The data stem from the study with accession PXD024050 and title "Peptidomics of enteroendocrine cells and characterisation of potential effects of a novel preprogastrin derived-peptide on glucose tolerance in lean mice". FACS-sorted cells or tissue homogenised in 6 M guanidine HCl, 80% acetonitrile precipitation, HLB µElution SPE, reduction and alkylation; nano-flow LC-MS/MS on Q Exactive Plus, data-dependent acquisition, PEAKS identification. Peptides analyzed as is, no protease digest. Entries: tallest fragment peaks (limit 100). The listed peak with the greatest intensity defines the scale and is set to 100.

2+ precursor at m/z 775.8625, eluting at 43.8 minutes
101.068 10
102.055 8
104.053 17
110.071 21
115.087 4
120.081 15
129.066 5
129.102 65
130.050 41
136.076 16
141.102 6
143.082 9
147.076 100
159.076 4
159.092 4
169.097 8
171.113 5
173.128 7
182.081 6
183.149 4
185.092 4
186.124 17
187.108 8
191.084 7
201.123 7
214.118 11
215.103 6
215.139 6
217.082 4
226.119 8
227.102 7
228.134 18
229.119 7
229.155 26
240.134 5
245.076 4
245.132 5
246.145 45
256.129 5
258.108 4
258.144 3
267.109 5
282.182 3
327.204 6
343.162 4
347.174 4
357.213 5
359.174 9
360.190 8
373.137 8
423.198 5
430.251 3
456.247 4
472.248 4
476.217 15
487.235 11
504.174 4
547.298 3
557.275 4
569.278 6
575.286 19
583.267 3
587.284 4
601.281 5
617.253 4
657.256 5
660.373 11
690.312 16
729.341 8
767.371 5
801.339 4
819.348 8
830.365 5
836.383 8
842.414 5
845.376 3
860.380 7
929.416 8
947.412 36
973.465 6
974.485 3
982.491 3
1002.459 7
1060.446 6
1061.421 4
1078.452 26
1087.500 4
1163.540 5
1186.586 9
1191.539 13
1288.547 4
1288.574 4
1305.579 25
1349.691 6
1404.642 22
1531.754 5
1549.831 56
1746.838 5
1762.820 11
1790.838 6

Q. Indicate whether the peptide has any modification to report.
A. No.

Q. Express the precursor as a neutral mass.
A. 1549.710 Da, found by subtracting 1.00728 from the m/z and multiplying the difference by 2.

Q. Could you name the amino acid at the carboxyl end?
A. Residue: glutamine (Q).

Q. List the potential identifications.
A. {"SMKEVDEQMLNVQ": 0.99}

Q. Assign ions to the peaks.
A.
147.076,y1
246.145,y2
130.050,y1-NH3
947.412,b8
1078.452,b9
1305.579,b11
1404.642,b12
575.286,b5
228.134,y2-H2O
186.124,internal NV-CO
104.053,immonium M
690.312,b6
476.217,b4
1191.539,b10
214.118,internal NV
487.235,internal QMLN
359.174,internal MLN
187.108,internal VD-CO
360.190,y3
102.055,immonium E
373.137,internal DEQ
819.348,b7
191.084,a2
229.119,y2-NH3
215.103,internal VD
1060.446,b9-H2O
327.204,internal LNV
1163.540,a10
240.134,internal KE-H2O
245.132,internal ML
357.213,internal KEV
129.066,y1-H2O
504.174,internal DEQM
343.162,y3-NH3
217.082,internal DE-CO
258.108,internal EQ
347.174,b3
1061.421,b9-NH3
557.275,b5-H2O
245.076,internal DE
801.339,b7-H2O
1288.547,b11-NH3
587.284,y5-NH3
456.247,y4-NH3
258.144,internal KE

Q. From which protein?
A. Tubulin beta-4B chain (Tubb4b, P68372), residues 322 to 334 (other genes whose proteins hold it: 3).

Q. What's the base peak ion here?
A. m/z 147.076 corresponds to y1, i.e. the last residue (Q), charge 1+.